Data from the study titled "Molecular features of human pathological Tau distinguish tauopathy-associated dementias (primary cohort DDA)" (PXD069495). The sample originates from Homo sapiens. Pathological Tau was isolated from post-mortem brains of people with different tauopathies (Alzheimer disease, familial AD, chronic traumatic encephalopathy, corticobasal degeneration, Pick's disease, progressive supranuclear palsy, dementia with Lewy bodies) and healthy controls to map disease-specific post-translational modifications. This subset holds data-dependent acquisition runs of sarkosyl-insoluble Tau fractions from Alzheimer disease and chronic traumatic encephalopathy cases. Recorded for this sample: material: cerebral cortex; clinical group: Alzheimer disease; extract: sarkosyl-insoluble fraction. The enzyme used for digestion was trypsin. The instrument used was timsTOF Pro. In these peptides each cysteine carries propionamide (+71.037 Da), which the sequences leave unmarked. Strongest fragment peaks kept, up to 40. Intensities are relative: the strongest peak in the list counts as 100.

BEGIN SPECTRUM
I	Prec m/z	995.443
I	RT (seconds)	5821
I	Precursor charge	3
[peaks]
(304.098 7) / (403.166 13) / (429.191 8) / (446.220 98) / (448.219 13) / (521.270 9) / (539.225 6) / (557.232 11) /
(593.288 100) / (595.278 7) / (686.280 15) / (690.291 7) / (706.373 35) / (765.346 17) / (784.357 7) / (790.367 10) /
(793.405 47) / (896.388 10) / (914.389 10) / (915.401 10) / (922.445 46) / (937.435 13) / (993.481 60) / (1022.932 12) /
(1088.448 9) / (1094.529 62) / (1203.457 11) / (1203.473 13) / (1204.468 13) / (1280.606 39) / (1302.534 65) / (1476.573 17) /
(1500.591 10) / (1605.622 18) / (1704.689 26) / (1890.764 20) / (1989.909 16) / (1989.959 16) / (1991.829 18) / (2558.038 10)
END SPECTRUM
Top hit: EPVVNDEMCDVCEVWTAESLFPCR
Chance of being right: 99%
Modified residues: only the fixed ones; Molecular formula: C127H194N32O43S4; Calculated mass: 2983.2860 Da; Share of listed intensity explained: 82%; Backbone bonds with an ion: 14 of 23; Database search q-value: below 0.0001; From protein: PHD finger protein 24 (PHF24, Q9UPV7); Protein positions: 125-148; Precursor neutral mass: 2983.307 Da; Order not fixed by the main ion series: E1-M8, P22-R24
Annotated peaks: 304.098: int CE; 403.166: int VCE; 429.191: y3-NH3; 446.220: y3; 521.270: b5-H2O; 593.288: y4; 706.373: y5; 765.346: b7-H2O; 793.405: y6; 896.388: b8-H2O; 914.389: b8; 915.401: b8 isotope; 922.445: y7; 993.481: y8; 1088.448: b9; 1094.529: y9; 1203.473: b10; 1204.468: b10 isotope; 1280.606: y10; 1302.534: b11; 1476.573: b12; 1605.622: b13; 1704.689: b14; 1890.764: b15; 1991.829: b16